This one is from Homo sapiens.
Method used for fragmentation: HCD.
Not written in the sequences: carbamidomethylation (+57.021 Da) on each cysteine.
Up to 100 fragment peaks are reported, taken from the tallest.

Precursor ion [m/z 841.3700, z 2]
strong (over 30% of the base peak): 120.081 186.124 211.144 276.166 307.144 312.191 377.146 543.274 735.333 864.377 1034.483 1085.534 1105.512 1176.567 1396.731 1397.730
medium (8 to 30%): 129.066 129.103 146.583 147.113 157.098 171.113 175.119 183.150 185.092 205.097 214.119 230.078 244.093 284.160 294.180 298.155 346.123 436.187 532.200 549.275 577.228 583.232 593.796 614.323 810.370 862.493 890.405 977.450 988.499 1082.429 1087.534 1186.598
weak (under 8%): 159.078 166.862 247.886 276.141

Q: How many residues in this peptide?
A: A total of 16 residues.

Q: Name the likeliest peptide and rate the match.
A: FGGDEAAGLEADLECK
Chance of being right: 0.99
Alternative assignments: none

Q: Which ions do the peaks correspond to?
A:
immonium F: 120.081
AG internal: 129.066
y1-H2O: 129.103
y1: 147.113
GL internal: 171.113
b2: 205.097
GGD internal: 230.078
y2: 307.144
b4: 377.146
y3: 436.187
y4: 549.275
b6: 577.228
y6: 735.333
y7: 864.377
y8: 977.450
y9: 1034.483
y10: 1105.512
y11: 1176.567

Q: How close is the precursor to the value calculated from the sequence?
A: Calculation gives m/z 841.3723, hence an error of -2.8 ppm.